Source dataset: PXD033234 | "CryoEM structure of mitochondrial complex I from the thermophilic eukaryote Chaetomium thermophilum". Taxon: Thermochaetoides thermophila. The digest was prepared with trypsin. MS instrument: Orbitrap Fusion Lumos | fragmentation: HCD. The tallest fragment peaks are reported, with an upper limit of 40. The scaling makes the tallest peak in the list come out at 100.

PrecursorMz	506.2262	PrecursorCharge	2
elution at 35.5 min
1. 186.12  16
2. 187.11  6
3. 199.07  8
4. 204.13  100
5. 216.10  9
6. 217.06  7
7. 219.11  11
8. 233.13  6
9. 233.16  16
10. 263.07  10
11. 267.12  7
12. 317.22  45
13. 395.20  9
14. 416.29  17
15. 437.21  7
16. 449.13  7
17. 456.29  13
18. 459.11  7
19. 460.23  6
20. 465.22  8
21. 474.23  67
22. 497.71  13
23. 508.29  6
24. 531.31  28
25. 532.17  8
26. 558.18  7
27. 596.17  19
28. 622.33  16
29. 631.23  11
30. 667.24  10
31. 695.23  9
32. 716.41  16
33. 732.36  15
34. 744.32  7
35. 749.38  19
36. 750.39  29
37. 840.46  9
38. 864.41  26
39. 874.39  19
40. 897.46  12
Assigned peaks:
204.13 → y2
474.23 → precursor-CH4SO^2+
317.22 → y3
531.31 → y5
864.41 → y7
596.17 → b4
749.38 → y6
416.29 → y4
186.12 → y2-H2O
732.36 → y6-NH3
497.71 → precursor-NH3^2+
631.23 → b5-CH4SO
263.07 → b2
667.24 → a5
695.23 → b5
199.07 → b2-CH4SO
532.17 → b4-CH4SO
449.13 → int(DW[+31.9898]D)
744.32 → b6-CH4SO
187.11 → y2-NH3
Proposed sequence: M[+15.9949]DW[+31.9898]DVLGK
Probability: 0.90
PTMs: oxidation on M1 and dioxidation on W3 | Chemical formula: C43H66N10O16S | Precursor mass error: -0.0 ppm | Intensity explained: 67% | Bond coverage: 6 of 7 | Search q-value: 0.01 | From protein: NADH dehydrogenase [ubiquinone] iron-sulfur protein 4, mitochondrial (CTHT_0039340, G0S3Y7) | Taxon: Chaetomium thermophilum | Neutral mass: 1010.438 Da